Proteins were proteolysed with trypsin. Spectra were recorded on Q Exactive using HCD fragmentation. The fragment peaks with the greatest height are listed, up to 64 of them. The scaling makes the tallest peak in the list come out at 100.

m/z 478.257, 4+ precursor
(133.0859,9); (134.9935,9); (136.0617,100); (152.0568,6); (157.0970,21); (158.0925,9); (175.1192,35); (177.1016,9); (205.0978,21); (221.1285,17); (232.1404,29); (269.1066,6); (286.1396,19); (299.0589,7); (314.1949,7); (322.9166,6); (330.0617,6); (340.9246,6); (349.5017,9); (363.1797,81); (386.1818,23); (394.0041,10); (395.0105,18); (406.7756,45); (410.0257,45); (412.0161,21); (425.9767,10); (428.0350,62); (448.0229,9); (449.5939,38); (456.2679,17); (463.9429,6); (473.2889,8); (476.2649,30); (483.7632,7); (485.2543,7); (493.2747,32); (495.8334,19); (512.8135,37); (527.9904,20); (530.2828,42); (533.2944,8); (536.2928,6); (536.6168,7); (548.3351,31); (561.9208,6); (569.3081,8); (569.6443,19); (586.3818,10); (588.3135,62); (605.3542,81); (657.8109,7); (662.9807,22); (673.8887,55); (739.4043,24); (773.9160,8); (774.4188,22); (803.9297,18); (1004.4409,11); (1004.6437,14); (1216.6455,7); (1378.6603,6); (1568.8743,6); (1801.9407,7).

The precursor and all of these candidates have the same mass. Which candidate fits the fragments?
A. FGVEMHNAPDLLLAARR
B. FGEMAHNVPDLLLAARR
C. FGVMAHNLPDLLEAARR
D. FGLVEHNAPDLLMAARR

The answer is A.

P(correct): 0.99
Assignments:
mz,ion
157.0970,internal-GV
158.0925,y1-NH3
175.1192,y1
177.1016,a2
205.0978,b2
269.1066,internal-MH
286.1396,internal-GVE
314.1949,y2-NH3
406.7756,y7++
449.5939,y12+++
456.2679,y4-NH3
473.2889,y4
493.2747,y13+++
512.8135,y9++
536.2928,y14+++
548.3351,y10++
569.3081,y15+++
586.3818,y5
588.3135,y16+++
605.3542,y11++
673.8887,y12++
739.4043,y13++
803.9297,y14++